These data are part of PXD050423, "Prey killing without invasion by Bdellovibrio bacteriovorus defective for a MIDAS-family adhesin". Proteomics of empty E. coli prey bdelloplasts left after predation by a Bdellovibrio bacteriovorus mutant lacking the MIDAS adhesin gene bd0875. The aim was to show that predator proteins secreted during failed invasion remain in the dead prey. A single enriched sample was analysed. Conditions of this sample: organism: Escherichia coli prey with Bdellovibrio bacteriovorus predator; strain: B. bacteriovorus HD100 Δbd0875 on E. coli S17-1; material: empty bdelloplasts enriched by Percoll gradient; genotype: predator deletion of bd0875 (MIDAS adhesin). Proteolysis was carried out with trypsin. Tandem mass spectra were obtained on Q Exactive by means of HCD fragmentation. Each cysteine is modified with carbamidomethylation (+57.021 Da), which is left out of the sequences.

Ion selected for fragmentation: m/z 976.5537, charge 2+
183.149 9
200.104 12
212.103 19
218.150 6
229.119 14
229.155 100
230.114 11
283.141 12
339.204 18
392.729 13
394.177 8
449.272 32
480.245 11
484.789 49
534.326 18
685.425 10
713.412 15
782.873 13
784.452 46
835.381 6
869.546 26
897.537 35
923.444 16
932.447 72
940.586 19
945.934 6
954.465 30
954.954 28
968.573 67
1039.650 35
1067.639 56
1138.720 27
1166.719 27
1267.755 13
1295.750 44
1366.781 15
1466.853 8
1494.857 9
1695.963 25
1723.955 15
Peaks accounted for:
| m/z | ion |
|---|---|
| 229.155 | y(2) |
| 713.412 | b(6) |
| 784.452 | b(7) |
| 897.537 | b(8) |
| 968.573 | b(9) |
| 484.789 | b(9)++ |
| 1067.639 | b(10) |
| 534.326 | b(10)++ |
| 1166.719 | b(11) |
| 1295.750 | b(12) |
| 1366.781 | b(13) |
| 1494.857 | b(14) |
| 1723.955 | b(16) |
| 339.204 | y(3)-H2O |
| 869.546 | a(8) |
| 1039.650 | a(10) |
| 1138.720 | a(11) |
| 1267.755 | a(12) |
| 1466.853 | a(14) |
| 1695.963 | a(16) |
| 200.104 | internal-AQ |
| 212.103 | internal-QT-H2O |
| 229.119 | internal-VE |
| 230.114 | internal-QT |
Top candidate: RIVNMVALAVVEAQTQPL
Estimated confidence: high
Mods: none; Formula: C86H150N24O25S; Precursor mass error: +0.2 ppm; Share of listed intensity explained: 71%; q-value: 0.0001; Order taken from the database: R1-V6, T15-Q16, P17-L18